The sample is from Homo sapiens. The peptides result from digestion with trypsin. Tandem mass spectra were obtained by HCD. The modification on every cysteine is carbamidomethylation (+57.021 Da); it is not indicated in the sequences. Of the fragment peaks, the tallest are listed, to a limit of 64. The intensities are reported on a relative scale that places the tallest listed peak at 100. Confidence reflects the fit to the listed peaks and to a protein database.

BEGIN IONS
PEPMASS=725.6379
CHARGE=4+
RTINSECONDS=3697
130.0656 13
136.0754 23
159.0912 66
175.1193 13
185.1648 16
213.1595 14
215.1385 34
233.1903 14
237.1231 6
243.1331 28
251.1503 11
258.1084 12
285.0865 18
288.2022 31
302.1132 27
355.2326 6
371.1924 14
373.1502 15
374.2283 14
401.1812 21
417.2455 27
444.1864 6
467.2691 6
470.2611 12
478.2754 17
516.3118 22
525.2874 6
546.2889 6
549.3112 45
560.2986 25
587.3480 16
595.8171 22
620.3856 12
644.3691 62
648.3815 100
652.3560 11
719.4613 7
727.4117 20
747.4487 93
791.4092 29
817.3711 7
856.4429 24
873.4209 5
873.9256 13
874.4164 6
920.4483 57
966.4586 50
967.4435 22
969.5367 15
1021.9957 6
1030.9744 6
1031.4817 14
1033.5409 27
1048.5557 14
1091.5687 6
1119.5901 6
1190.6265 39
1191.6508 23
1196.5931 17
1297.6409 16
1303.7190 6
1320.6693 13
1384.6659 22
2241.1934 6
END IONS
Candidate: HLGVAAVVWDAAIVLSTYLEM(+15.99)GAVELR
Conf.: near certain
Not ruled out: none in contention
Modifications: oxidation on M21 | Elemental formula: C132H211N33O38S | Monoisotopic mass: 2898.5314 Da | Precursor mass error: -3.1 ppm | Explained intensity: 80% | Observed mass: 2898.522 Da | Residues the ladder does not order: H1-L2, G3-A5, V14-L15
Labelled peaks:
b7	648.3815
b8	747.4487
immonium W	159.0912
y6	644.3691
y8	920.4483
b6	549.3112
b12	1190.6265
internal-LE-CO	215.1385
y2	288.2022
y7	791.4092
internal-LE	243.1331
y3	417.2455
y9	1033.5409
internal-WD	302.1132
b11^2+	560.2986
immonium Y	136.0754
y4	516.3118
b12^2+	595.8171
y12	1384.6659
internal-VWD	401.1812
y7-CH4SO	727.4117
y10	1196.5931
b5	478.2754
internal-IV-CO	185.1648
y11	1297.6409
y5	587.3480
internal-WDA	373.1502
y9-CH4SO	969.5367
internal-DAAI	371.1924
b10	1048.5557
internal-IV	213.1595
b8^2+	374.2283
y1	175.1193
y12-CH4SO	1320.6693
internal-DAA	258.1084
a7	620.3856
b13^2+	652.3560
b2	251.1503
b9^2+	467.2691
internal-WDAA	444.1864
b13	1303.7190
internal-AAIV	355.2326
b11	1119.5901